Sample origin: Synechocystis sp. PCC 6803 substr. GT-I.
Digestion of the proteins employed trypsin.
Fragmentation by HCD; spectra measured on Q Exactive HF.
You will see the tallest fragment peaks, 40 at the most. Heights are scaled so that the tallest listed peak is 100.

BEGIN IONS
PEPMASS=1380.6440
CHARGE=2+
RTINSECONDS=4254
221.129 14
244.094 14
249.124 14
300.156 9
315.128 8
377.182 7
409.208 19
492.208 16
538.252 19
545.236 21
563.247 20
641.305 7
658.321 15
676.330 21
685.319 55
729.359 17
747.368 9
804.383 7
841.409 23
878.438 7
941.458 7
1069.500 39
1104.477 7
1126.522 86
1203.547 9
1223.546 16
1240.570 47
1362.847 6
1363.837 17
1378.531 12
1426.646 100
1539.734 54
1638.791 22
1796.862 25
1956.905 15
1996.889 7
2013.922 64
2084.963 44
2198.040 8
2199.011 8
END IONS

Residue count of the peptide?
Length: 25 residues.

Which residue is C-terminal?
K = lysine.

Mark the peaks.
m/z 409.21: y(3) +FDK
m/z 538.25: y(4) +E
m/z 685.32: y(5) +F
m/z 841.41: y(7) +GV
m/z 1069.50: y(9) +PM
m/z 1126.52: y(10) +G
m/z 1240.57: y(11) +N
m/z 1426.65: y(12) +W
m/z 1539.73: y(13) +I
m/z 1638.79: y(14) +V
m/z 1796.86: y(16) +GT
m/z 1956.91: y(17) +C(+57.02)
m/z 2013.92: y(18) +G
m/z 2084.96: y(19) +A
m/z 2198.04: y(20) +L
m/z 249.12: b(2) +TF
m/z 377.18: b(3) +Q
m/z 492.21: b(4) +D
m/z 563.25: b(5) +A
m/z 676.33: b(6) +L
m/z 747.37: b(7) +A
m/z 804.38: b(8) +G
m/z 1223.55: y(11)-NH3
m/z 1996.89: y(18)-NH3
m/z 545.24: b(5)-H2O
m/z 658.32: b(6)-H2O
m/z 729.36: b(7)-H2O
m/z 1104.48: b(11)-H2O
m/z 1203.55: b(12)-H2O
m/z 221.13: a(2)
m/z 244.09: int. QD
m/z 300.16: int. DAL
m/z 315.13: int. QDA

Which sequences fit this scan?
TFQDALAGC(+57.02)GTVIWNGPMGVFEFDK
Confidence in the match: 99%

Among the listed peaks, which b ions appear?
b2, b3, b4, b5, b6, b7 and b8.

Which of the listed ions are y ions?
y3, y4, y5, y7, y9, y10, y11, y12, y13, y14, y16, y17, y18, y19 and y20.